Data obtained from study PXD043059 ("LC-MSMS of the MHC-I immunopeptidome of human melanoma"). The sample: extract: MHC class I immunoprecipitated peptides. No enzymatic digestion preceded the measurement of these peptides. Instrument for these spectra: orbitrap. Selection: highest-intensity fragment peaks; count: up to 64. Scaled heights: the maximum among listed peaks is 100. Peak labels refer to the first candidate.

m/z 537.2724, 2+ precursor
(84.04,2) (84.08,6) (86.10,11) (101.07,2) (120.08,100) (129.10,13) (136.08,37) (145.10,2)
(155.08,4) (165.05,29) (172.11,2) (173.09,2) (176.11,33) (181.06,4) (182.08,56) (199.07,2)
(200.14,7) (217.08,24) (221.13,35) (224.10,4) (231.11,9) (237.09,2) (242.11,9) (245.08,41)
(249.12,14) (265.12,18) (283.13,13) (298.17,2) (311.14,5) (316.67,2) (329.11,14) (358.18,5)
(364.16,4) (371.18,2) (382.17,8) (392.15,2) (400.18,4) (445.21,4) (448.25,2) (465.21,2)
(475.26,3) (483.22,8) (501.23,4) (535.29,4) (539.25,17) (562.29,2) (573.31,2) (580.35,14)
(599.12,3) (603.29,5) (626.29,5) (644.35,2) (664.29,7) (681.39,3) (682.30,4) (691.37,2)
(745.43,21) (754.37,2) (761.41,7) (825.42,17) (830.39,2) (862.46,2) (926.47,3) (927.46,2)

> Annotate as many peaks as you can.
182.08 y1 +Y, 329.11 y2 +M(+15.99), 539.25 y4 +PL, 626.29 y5 +S, 825.42 y7 +AK, 926.47 y8 +T, 249.12 b2 +FT, 448.25 b4 +AK, 535.29 b5 +S, 316.67 b6++ +P, 745.43 b7 +L, 265.12 y2-CH4SO, 475.26 y4-CH4SO, 562.29 y5-CH4SO, 862.46 y8-CH4SO, 231.11 b2-H2O, 221.13 a2, 145.10 TA-CO internal, 155.08 TA-H2O internal, 173.09 TA internal, 200.14 AK internal, 298.17 SPL internal, 358.18 PLM(+15.99) internal, 445.21 SPLM(+15.99) internal, 84.08 K-NH3 immonium, 86.10 L/I immonium, 120.08 F immonium, 136.08 Y immonium

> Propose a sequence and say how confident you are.
FTAKSPLM(+15.99)Y 99%

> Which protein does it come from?
Glutathione S-transferase LANCL1 (LANCL1, O43813), residues 199 to 207.

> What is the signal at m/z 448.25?
The m/z 448.25 peak is b4, meaning the first 4 residues (FTAK), charge 1+.

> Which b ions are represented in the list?
b2, b4, b5, b6 and b7.